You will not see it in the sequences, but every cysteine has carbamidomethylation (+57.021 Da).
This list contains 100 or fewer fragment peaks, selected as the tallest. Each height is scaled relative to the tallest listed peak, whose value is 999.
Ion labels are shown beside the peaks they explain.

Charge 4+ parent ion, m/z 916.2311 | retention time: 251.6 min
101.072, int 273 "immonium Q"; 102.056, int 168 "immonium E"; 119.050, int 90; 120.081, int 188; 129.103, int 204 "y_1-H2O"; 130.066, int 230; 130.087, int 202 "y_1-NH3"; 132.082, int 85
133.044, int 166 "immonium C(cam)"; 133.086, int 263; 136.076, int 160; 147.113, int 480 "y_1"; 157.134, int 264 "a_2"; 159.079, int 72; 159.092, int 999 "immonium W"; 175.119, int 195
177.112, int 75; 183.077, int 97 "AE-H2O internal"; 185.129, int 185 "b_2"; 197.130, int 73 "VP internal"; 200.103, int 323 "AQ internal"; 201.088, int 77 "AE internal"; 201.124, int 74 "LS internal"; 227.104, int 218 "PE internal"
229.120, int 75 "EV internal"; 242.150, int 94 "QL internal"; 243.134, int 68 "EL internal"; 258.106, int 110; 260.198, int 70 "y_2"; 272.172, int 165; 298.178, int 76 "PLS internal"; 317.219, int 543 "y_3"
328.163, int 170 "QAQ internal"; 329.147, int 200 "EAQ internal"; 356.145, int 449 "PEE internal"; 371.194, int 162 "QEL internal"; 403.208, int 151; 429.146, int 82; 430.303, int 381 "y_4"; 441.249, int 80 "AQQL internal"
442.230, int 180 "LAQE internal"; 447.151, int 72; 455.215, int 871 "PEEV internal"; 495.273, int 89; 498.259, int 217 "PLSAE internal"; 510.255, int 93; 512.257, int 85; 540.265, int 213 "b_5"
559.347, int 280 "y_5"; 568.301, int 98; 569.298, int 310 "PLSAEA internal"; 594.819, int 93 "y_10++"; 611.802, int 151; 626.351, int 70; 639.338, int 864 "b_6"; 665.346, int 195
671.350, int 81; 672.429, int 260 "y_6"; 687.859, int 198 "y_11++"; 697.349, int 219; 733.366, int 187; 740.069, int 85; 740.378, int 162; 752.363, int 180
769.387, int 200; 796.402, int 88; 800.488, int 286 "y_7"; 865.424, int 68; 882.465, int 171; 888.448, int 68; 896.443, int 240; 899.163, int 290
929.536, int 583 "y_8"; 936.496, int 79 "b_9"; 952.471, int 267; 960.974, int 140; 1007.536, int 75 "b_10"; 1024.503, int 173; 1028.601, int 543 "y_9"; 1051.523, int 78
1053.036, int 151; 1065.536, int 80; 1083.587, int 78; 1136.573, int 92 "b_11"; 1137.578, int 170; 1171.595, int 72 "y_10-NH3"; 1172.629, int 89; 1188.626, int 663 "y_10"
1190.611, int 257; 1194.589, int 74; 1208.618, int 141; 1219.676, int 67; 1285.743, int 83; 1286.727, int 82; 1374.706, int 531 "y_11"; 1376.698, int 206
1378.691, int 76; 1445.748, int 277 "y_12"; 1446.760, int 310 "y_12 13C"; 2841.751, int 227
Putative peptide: LAPEEVPLSAEAQAQQLAQELAWCVEQLELGLK
P(correct): 99%
Mods: only the fixed ones
Theoretical neutral mass: 3660.8709 Da
Precursor mass error: +6.7 ppm
Bonds covered: 18 of 32
Stretches of unproven order: L1-A2, P3-E5, P7-S9, A12-L21

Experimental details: The origin of the sample is Homo sapiens. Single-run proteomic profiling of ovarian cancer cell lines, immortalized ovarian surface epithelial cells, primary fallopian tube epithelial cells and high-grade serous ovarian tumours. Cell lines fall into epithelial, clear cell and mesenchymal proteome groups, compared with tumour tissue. Sample details: material: cell line; strain: TOV112D. The peptides result from digestion with trypsin. Spectra were acquired by HCD fragmentation.